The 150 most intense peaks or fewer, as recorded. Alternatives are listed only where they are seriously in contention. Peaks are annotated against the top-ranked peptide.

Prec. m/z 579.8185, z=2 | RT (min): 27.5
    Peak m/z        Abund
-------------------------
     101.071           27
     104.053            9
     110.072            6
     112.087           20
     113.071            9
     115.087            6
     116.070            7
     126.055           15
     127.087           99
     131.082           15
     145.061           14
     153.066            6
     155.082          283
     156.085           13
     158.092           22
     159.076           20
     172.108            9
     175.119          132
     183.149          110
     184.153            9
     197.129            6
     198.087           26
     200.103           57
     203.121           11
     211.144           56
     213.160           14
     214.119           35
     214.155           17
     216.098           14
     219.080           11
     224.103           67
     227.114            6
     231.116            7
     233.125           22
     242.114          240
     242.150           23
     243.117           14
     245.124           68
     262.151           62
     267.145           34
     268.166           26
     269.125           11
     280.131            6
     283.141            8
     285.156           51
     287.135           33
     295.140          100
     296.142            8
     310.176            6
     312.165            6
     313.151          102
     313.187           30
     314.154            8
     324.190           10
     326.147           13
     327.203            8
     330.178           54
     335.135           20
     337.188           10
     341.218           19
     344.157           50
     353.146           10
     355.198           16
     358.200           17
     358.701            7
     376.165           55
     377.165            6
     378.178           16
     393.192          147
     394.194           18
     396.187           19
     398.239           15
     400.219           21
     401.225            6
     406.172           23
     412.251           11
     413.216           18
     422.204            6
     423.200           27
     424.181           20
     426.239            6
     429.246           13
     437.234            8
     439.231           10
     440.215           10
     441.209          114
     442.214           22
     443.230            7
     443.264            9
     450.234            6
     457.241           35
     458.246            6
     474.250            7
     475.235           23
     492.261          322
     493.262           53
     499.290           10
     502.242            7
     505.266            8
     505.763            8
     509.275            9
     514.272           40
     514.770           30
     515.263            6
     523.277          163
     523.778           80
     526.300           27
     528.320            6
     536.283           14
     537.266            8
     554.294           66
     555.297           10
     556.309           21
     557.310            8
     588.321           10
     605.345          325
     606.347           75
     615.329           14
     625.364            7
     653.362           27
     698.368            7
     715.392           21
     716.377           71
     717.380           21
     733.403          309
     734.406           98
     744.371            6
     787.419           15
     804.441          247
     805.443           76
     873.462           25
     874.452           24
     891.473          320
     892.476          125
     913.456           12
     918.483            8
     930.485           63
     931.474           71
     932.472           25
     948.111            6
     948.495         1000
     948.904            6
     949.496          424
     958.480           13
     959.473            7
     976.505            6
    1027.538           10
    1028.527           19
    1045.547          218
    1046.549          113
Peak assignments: y1 +R 175.12, y2 +S 262.15, y3 +M 393.19, y4 +V 492.26, y5 +I 605.35, y6 +Q 733.40, y7 +A 804.44, y8 +S 891.47, y9 +G 948.50, y10 +P 1045.55, y10++ 523.28, b2 +LP 211.14, b3 +G 268.17, b4 +S 355.20, b5 +A 426.24, b6 +Q 554.29, y1-NH3 158.09, y2-NH3 245.12, y3-NH3 376.17, y4-H2O 474.25, y4-NH3 475.24, y5-NH3 588.32, y6-H2O 715.39, y6-NH3 716.38, y6-H2O++ 358.20, y7-NH3 787.42, y8-H2O 873.46, y8-NH3 874.45, y8-H2O++ 437.23, y9-H2O 930.49, y9-NH3 931.47, y10-H2O 1027.54, y10-NH3 1028.53, y10-H2O++ 514.27, b4-H2O 337.19, b6-H2O 536.28, b6-NH3 537.27, a2 183.15, a4 327.20, a5 398.24, a6 526.30, int PG-CO 127.09, int SA-CO 131.08, int GS 145.06, int PG 155.08, int SA 159.08, int AQ-CO 172.11, int GSA-H2O 198.09, int AQ 200.10, int VM-CO 203.12, int IV 213.16, int QI-CO 214.16, int GSA 216.10, int MS 219.08, int PGS-H2O 224.10, int VM 231.12, int PGS 242.11, int QI 242.15, int SAQ-H2O 269.13, int SAQ 287.14, int PGSA 313.15, int AQI 313.19, int QIV 341.22, int GSAQ 344.16, int SAQI 400.22, int PGSAQ 441.21, Q immonium 101.07, M immonium 104.05, R-NH3 immonium 112.09, int PG isotope 156.09, a2 isotope 184.15, int PGS isotope 243.12, int PGSA isotope 314.15, y6-H2O++ isotope 358.70, y3-NH3 isotope 377.17, y3 isotope 394.19, int SAQI isotope 401.23, int PGSAQ isotope 442.21, y4 isotope 493.26, y10-H2O++ isotope 514.77, y10++ isotope 523.78, b6 isotope 555.30, y5 isotope 606.35, y6-NH3 isotope 717.38, y6 isotope 734.41, y7 isotope 805.44, y8 isotope 892.48, y9-NH3 isotope 932.47, y9 isotope 949.50, y10 isotope 1046.55
First choice: LPGSAQIVMSR
Conf.: very high
Close rivals: none found
Calculated monoisotopic mass: 1157.6227 Da
Mass error: -0.2 ppm
Bonds covered: 10 of 10
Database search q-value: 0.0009
Protein match: Dihydrofolate reductase HdrA (hdrA, P15093)
Organism: Haloferax volcanii
Neutral mass: 1157.622 Da
Peptide ends: one end was not made by the enzyme

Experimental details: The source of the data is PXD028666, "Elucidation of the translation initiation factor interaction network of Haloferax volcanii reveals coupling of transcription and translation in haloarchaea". Taxonomy: Haloferax volcanii. Experimental condition: material: cytoplasmic extract, nickel affinity eluate; extract: His6-tag co-affinity isolation, tryptic digest. Enzyme used for proteolysis: trypsin. Precursors were fragmented using HCD; instrument: LTQ Orbitrap Velos.